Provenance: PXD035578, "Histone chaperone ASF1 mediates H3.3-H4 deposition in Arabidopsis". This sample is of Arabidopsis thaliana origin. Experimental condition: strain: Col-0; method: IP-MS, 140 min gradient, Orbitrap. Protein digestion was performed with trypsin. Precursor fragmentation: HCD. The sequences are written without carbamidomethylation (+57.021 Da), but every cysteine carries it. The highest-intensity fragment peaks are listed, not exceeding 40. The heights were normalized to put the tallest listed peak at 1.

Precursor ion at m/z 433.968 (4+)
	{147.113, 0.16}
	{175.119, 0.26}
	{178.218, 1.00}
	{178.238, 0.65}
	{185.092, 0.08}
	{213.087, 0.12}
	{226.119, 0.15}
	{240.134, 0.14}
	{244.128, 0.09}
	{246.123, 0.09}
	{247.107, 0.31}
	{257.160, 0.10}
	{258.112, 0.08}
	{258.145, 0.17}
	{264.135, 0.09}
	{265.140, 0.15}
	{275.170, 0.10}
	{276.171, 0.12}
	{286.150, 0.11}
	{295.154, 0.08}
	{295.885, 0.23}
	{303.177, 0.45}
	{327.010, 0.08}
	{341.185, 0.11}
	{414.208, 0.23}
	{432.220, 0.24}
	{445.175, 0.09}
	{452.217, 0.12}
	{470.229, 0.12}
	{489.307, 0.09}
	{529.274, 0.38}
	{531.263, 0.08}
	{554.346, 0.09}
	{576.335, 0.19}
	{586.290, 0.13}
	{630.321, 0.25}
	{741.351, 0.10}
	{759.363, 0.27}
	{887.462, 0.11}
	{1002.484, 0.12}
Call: FKQETPDKETPEQR - 99%
Mods: none | Chemical formula: C74H117N21O27 | Calculated mass: 1731.8428 Da | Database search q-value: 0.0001 | Residues the ladder does not order: F1-K2, Q3-P6
Fragment assignments: 303.177 -> y2, 529.274 -> y4, 759.363 -> y6, 175.119 -> y1, 630.321 -> y5, 432.220 -> y3, 414.208 -> y3-18, 265.140 -> y4^2+, 276.171 -> b2, 1002.484 -> y8, 286.150 -> y2-17, 341.185 -> int(PDK), 887.462 -> y7, 741.351 -> y6-18